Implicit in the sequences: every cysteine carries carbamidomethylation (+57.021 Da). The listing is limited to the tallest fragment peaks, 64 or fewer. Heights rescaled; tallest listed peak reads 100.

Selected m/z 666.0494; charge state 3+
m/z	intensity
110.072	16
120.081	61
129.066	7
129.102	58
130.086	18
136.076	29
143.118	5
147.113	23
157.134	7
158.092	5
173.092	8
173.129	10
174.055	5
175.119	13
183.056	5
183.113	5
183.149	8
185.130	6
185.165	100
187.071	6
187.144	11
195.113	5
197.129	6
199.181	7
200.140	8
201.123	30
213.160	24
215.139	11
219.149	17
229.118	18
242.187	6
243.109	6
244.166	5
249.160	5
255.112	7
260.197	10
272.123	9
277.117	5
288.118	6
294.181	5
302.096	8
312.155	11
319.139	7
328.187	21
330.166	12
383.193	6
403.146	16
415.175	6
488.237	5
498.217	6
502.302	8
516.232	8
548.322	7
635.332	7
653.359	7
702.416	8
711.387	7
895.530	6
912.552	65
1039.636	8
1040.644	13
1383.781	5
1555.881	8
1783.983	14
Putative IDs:
* LVDLTADDLKPLTVNQIK (prob. 99%)
Mods: none | Calculated mass: 1995.1252 Da | Cleavages seen: 10 of 17 | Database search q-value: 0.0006
Assignments:
185.165 → a2
912.552 → y8
129.102 → y1-H2O
213.160 → b2
147.113 → y1
328.187 → b3
130.086 → y1-NH3
403.146 → int. TADD
1783.983 → y16
1040.644 → y9
330.166 → int. DLT
312.155 → int. DLT-H2O
260.197 → y2
702.416 → y6
502.302 → y4
302.096 → int. ADD
1555.881 → y14
653.359 → int. PLTVNQ
895.530 → y8-NH3
242.187 → y2-H2O
288.118 → int. TAD
1383.781 → y12

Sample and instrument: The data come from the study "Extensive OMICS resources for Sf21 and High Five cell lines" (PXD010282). Species in the dataset: Spodoptera frugiperda and Trichoplusia ni. Sample details: strain: Sf21; material: cells; extract: tryptic peptides, high pH reversed-phase prefractionated; method: MaxQuant Andromeda peak list, HCD FTMS. Digestion enzyme: trypsin. Charge deconvolution was applied to those fragments whose charge was readable.